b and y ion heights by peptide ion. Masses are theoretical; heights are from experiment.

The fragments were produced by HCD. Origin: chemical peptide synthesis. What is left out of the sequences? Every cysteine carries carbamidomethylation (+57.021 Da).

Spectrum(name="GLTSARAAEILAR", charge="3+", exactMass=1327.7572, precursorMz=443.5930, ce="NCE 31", data=[(171.113,0.08,"b2+"),(175.119,0.08,"y1+"),(246.156,0.04,"y2+"),(272.160,0.02,"b3+"),(359.240,0.08,"y3+"),(450.275,0.01,"y8++"),(472.324,0.07,"y4+"),(485.793,0.10,"y9++"),(529.309,0.33,"y10++"),(579.833,1.00,"y11++"),(601.367,0.03,"y5+"),(672.404,0.02,"y6+"),(743.441,0.03,"y7+"),(857.448,0.01,"b9+")])

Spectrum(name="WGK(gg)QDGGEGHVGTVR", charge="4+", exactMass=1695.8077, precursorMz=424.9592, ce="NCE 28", data=[(175.119,0.10,"y1+"),(243.627,0.07,"b3++"),(244.108,0.02,"b2+"),(266.166,0.03,"y5++"),(274.187,0.02,"y2+"),(304.495,0.02,"y9+++"),(307.656,0.02,"b4++"),(323.502,0.01,"y10+++"),(334.696,0.13,"y6++"),(361.844,0.01,"y11+++"),(363.206,0.31,"y7++"),(365.169,0.03,"b5++"),(375.235,0.06,"y3+"),(427.728,0.17,"y8++"),(432.257,0.70,"y4+"),(456.238,0.42,"y9++"),(484.749,1.00,"y10++"),(485.243,0.64,"y13+++"),(486.246,0.10,"b3+"),(504.250,0.10,"y14+++"),(508.239,0.02,"b14+++"),(531.325,0.41,"y5+"),(542.263,0.73,"y11++"),(606.292,0.17,"y12++"),(668.384,0.05,"y6+"),(725.405,0.10,"y7+"),(727.361,0.02,"y13++"),(729.331,0.01,"b5+"),(968.491,0.01,"y10+")])

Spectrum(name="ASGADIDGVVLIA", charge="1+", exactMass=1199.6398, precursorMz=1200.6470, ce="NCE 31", data=[(402.162,0.48,"b5+"),(515.246,0.61,"b6+"),(630.273,0.43,"b7+"),(687.294,0.45,"b8+"),(786.363,1.00,"b9+"),(885.431,0.80,"b10+"),(998.515,0.34,"b11+")])

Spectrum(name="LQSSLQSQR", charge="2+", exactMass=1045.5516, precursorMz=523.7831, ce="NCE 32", data=[(175.119,0.04,"y1+"),(242.150,0.33,"b2+"),(303.178,0.02,"y2+"),(329.182,0.04,"b3+"),(390.210,0.13,"y3+"),(416.214,0.02,"b4+"),(467.241,0.02,"y8++"),(518.268,0.14,"y4+"),(631.352,0.07,"y5+"),(718.384,0.16,"y6+"),(805.416,1.00,"y7+"),(933.475,0.04,"y8+")])

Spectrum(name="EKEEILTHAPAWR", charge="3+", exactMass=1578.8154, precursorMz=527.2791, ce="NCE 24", data=[(175.119,0.03,"y1+"),(258.145,0.03,"b2+"),(265.148,0.09,"y4++"),(300.666,0.03,"y5++"),(369.196,0.20,"y6++"),(387.187,0.05,"b3+"),(419.720,0.14,"y7++"),(432.235,0.02,"y3+"),(476.262,0.18,"y8++"),(490.756,0.21,"b8++"),(526.275,0.37,"b9++"),(529.288,1.00,"y4+"),(532.804,0.19,"y9++"),(597.325,0.28,"y10++"),(600.325,0.34,"y5+"),(661.846,1.00,"y11++"),(725.894,0.02,"y12++"),(737.384,0.11,"y6+"),(742.398,0.02,"b6+"),(838.432,0.05,"y7+"),(843.446,0.04,"b7+"),(951.516,0.01,"y8+"),(980.505,0.01,"b8+"),(1051.542,0.02,"b9+")])

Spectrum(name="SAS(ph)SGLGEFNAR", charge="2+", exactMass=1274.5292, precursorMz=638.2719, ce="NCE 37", data=[(159.076,0.12,"b2+"),(175.119,0.16,"y1+"),(246.156,0.05,"y2+"),(326.075,0.02,"b3+"),(360.199,0.08,"y3+"),(507.267,0.31,"y4+"),(636.310,0.14,"y5+"),(693.331,1.00,"y6+"),(806.416,0.41,"y7+"),(863.437,0.39,"y8+"),(950.469,0.16,"y9+")])

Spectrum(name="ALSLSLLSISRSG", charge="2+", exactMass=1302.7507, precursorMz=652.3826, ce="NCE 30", data=[(163.071,0.02,"y2+"),(185.128,0.31,"b2+"),(272.160,0.35,"b3+"),(319.172,0.11,"y3+"),(385.245,0.06,"b4+"),(406.204,0.28,"y4+"),(472.277,0.09,"b5+"),(519.289,0.24,"y5+"),(585.361,0.08,"b6+"),(606.321,1.00,"y6+"),(698.445,0.02,"b7+"),(719.405,0.82,"y7+"),(832.489,0.41,"y8+"),(919.521,0.79,"y9+"),(1032.605,0.15,"y10+"),(1119.637,0.40,"y11+"),(1141.694,0.02,"b11+")])

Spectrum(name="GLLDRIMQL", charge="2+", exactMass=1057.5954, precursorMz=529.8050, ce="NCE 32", data=[(132.102,0.27,"y1+"),(171.113,0.30,"b2+"),(260.160,0.14,"y2+"),(284.197,0.09,"b3+"),(391.201,0.03,"y3+"),(555.325,0.27,"b5+"),(660.386,0.12,"y5+"),(668.409,0.29,"b6+"),(775.413,0.56,"y6+"),(799.449,0.72,"b7+"),(888.497,1.00,"y7+"),(927.508,0.36,"b8+")])